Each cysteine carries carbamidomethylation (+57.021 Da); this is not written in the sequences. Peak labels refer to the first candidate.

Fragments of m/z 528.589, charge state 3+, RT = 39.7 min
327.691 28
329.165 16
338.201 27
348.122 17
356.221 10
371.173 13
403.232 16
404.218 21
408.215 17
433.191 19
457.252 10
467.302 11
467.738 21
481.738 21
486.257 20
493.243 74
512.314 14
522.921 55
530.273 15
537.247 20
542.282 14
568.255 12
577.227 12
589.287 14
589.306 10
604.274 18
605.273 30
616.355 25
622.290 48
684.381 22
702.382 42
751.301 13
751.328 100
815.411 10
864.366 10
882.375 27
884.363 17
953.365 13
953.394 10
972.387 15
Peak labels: 493.24 is y_4 | 622.29 is y_5 +E | 751.33 is y_6 +E | 882.38 is y_7 +M | 702.38 is b_6 | 481.74 is b_8++ +ME | 604.27 is y_5-H2O | 864.37 is y_7-H2O | 589.29 is y_10-H2O++ | 371.17 is b_3-H2O | 684.38 is b_6-H2O | 815.41 is b_7-H2O | 408.22 is b_7-H2O++ | 537.25 is b_9-H2O++ | 522.92 is parent-NH3+++ | 348.12 is SME internal
Hits:
  MKELLSMEEMNTK (0.90)
Modifications: none
Monoisotopic mass: 1582.7405 Da
Bond coverage: 4 of 12
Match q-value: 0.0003
Source protein: Uncharacterized protein (CHLRE_02g077200v5, A0A2K3E093)
Protein positions: 1-13
Measured neutral mass: 1582.745 Da
Stretches of unproven order: M1-S6, M10-K13

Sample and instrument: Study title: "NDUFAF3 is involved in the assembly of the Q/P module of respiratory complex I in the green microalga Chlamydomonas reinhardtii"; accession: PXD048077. The specimen is from Chlamydomonas reinhardtii. Experimental condition: material: purified mitochondria; extract: immunoprecipitation eluate. Cleavage enzyme: trypsin. Tandem mass spectra were obtained on Q Exactive.